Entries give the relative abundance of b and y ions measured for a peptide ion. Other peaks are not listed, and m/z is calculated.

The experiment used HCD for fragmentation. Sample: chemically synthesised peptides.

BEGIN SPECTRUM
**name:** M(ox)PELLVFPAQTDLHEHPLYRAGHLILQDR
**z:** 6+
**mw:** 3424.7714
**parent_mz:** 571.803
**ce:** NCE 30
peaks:
1) 175.119   24% "y(1)"
2) 245.095   12% "b(2)"
3) 290.146   3% "y(2)"
4) 374.138   13% "b(3)"
5) 418.204   10% "y(3)"
6) 487.222   38% "b(4)"
7) 517.963   21% "y(13) 3+"
8) 531.289   42% "y(4)"
9) 563.650   9% "y(14) 3+"
10) 600.306   100% "b(5)"
11) 606.664   5% "y(15) 3+"
12) 644.373   17% "y(5)"
13) 652.350   18% "y(16) 3+"
14) 671.373   20% "y(11) 2+"
15) 690.045   25% "y(17) 3+"
16) 699.375   95% "b(6)"
17) 728.387   22% "y(18) 3+"
18) 762.070   36% "y(19) 3+"
19) 776.441   62% "y(13) 2+"
20) 804.756   29% "y(20) 3+"
21) 828.435   45% "y(21) 3+"
22) 844.971   14% "y(14) 2+"
23) 846.443   16% "b(7)"
24) 909.492   9% "y(15) 2+"
25) 978.022   5% "y(16) 2+"
END SPECTRUM

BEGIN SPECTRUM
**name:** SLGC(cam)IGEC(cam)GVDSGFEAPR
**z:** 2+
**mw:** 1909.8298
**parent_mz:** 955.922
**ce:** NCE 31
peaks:
1) 175.119   10% "y(1)"
2) 201.123   18% "b(2)"
3) 258.145   9% "b(3)"
4) 272.172   26% "y(2)"
5) 343.209   22% "y(3)"
6) 418.175   26% "b(4)"
7) 472.251   8% "y(4)"
8) 531.260   7% "b(5)"
9) 676.341   11% "y(6)"
10) 747.338   7% "y(14) 2+"
11) 763.373   35% "y(7)"
12) 855.864   5% "y(16) 2+"
13) 878.400   41% "y(8)"
14) 977.469   6% "y(9)"
15) 1034.490   37% "y(10)"
16) 1194.521   46% "y(11)"
17) 1323.563   17% "y(12)"
18) 1380.585   100% "y(13)"
19) 1493.669   26% "y(14)"
END SPECTRUM

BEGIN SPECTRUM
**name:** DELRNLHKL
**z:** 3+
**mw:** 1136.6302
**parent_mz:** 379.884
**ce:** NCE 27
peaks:
1) 132.102   8% "y(1)"
2) 199.132   5% "y(3) 2+"
3) 245.077   23% "b(2)"
4) 255.674   6% "y(4) 2+"
5) 257.635   2% "b(4) 2+"
6) 260.197   38% "y(2)"
7) 312.695   1% "y(5) 2+"
8) 314.656   2% "b(5) 2+"
9) 371.198   1% "b(6) 2+"
10) 390.746   42% "y(6) 2+"
11) 397.256   30% "y(3)"
12) 439.728   3% "b(7) 2+"
13) 447.288   100% "y(7) 2+"
14) 503.775   14% "b(8) 2+"
15) 510.340   3% "y(4)"
16) 511.809   26% "y(8) 2+"
17) 514.262   7% "b(4)"
18) 624.383   3% "y(5)"
19) 628.305   19% "b(5)"
20) 741.389   8% "b(6)"
21) 780.484   2% "y(6)"
22) 878.448   4% "b(7)"
END SPECTRUM

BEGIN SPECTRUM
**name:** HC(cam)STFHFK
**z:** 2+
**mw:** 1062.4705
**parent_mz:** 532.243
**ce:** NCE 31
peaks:
1) 147.113   63% "y(1)"
2) 294.181   67% "y(2)"
3) 298.097   49% "b(2)"
4) 385.656   100% "b(6) 2+"
5) 431.240   28% "y(3)"
6) 459.190   11% "b(7) 2+"
7) 633.245   48% "b(5)"
8) 766.388   44% "y(6)"
9) 770.304   51% "b(6)"
10) 926.419   67% "y(7)"
END SPECTRUM

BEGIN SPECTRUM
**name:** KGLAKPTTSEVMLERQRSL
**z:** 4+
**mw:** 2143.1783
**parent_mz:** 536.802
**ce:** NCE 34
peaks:
1) 132.102   7% "y(1)"
2) 186.124   4% "b(2)"
3) 219.134   3% "y(2)"
4) 249.674   1% "b(5) 2+"
5) 298.200   5% "b(6) 2+"
6) 299.208   6% "b(3)"
7) 330.201   11% "y(5) 2+"
8) 348.724   3% "b(7) 2+"
9) 370.245   21% "b(4)"
10) 375.235   2% "y(3)"
11) 394.722   2% "y(6) 2+"
12) 399.248   1% "b(8) 2+"
13) 451.264   4% "y(7) 2+"
14) 483.589   1% "y(12) 3+"
15) 498.340   14% "b(5)"
16) 503.294   4% "y(4)"
17) 507.285   4% "b(10) 2+"
18) 516.785   12% "y(8) 2+"
19) 549.622   18% "y(14) 3+"
20) 556.819   2% "b(11) 2+"
21) 566.319   27% "y(9) 2+"
22) 592.321   7% "y(15) 3+"
23) 616.000   2% "y(16) 3+"
24) 622.339   2% "b(12) 2+"
25) 630.840   16% "y(10) 2+"
26) 653.695   4% "y(17) 3+"
27) 659.395   2% "y(5)"
28) 672.702   38% "y(18) 3+"
29) 674.356   45% "y(11) 2+"
30) 696.440   1% "b(7)"
31) 724.880   49% "y(12) 2+"
32) 775.404   30% "y(13) 2+"
33) 823.930   100% "y(14) 2+"
34) 885.483   2% "b(16) 2+"
35) 887.978   5% "y(15) 2+"
36) 923.496   5% "y(16) 2+"
END SPECTRUM

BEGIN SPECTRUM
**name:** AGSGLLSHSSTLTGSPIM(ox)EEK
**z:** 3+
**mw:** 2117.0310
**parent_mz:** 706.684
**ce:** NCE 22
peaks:
1) 129.066   8% "b(2)"
2) 147.113   20% "y(1)"
3) 381.689   46% "y(6) 2+"
4) 386.203   8% "b(5)"
5) 425.205   10% "y(7) 2+"
6) 453.715   11% "y(8) 2+"
7) 499.749   19% "b(11) 2+"
8) 504.239   40% "y(9) 2+"
9) 556.291   19% "b(12) 2+"
10) 560.781   14% "y(10) 2+"
11) 606.815   71% "b(13) 2+"
12) 635.325   28% "b(14) 2+"
13) 678.841   42% "b(15) 2+"
14) 698.337   84% "y(13) 2+"
15) 762.370   100% "y(6)"
16) 849.402   40% "y(7)"
17) 857.427   63% "b(18) 2+"
18) 866.925   14% "y(16) 2+"
19) 906.424   86% "y(8)"
20) 998.490   30% "b(11)"
21) 1007.471   54% "y(9)"
22) 1111.574   17% "b(12)"
END SPECTRUM

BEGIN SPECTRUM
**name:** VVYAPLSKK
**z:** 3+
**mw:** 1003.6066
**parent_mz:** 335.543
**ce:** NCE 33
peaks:
1) 147.113   27% "y(1)"
2) 199.144   24% "b(2)"
3) 275.208   34% "y(2)"
4) 286.692   58% "y(5) 2+"
5) 322.211   4% "y(6) 2+"
6) 362.240   81% "y(3)"
7) 403.742   1% "y(7) 2+"
8) 433.245   4% "b(4)"
9) 475.324   48% "y(4)"
10) 530.297   1% "b(5)"
11) 572.377   100% "y(5)"
12) 643.414   33% "y(6)"
13) 806.477   8% "y(7)"
END SPECTRUM

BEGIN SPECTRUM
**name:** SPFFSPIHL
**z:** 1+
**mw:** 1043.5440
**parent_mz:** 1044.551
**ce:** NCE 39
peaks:
1) 185.092   28% "b(2)"
2) 269.161   100% "y(2)"
3) 332.160   37% "b(3)"
4) 382.245   4% "y(3)"
5) 479.229   11% "b(4)"
6) 479.298   13% "y(4)"
7) 566.261   5% "b(5)"
END SPECTRUM